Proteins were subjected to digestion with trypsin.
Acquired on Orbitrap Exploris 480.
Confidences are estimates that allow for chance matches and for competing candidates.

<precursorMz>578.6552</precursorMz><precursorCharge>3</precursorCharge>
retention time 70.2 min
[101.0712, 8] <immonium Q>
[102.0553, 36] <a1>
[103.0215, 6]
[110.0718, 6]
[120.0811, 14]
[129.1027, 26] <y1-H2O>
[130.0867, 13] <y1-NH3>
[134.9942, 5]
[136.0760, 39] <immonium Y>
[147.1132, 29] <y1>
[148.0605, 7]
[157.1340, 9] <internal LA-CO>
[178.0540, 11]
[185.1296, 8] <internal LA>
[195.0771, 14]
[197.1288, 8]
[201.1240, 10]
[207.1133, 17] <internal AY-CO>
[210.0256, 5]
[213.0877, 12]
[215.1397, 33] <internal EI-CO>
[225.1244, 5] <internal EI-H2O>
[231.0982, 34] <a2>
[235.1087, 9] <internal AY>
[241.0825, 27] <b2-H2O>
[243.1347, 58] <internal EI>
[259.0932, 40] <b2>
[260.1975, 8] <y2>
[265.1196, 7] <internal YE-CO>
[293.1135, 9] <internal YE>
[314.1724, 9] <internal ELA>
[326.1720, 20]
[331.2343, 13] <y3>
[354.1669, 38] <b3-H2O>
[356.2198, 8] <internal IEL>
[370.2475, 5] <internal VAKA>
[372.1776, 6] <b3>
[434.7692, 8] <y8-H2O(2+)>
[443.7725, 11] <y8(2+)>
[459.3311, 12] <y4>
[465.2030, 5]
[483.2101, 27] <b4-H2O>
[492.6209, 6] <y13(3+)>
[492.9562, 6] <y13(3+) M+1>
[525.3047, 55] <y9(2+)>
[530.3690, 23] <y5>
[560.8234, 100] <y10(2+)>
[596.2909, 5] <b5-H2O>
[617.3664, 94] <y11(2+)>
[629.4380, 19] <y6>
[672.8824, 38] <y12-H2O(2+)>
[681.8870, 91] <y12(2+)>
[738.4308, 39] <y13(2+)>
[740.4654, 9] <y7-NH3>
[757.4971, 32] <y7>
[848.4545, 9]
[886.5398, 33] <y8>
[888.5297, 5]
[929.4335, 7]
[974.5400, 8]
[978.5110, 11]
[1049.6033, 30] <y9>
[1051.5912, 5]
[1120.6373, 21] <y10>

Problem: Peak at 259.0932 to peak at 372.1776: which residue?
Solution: The difference is 113.0844, which corresponds to leucine or isoleucine (L/I), residue mass 113.0841.

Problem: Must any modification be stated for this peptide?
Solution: None.

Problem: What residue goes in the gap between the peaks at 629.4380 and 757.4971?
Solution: With a residue mass of 128.0586, glutamine (Q) matches the gap of 128.0591.

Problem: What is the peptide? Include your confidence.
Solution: EEIELAYEQVAKALK (very high, 99%)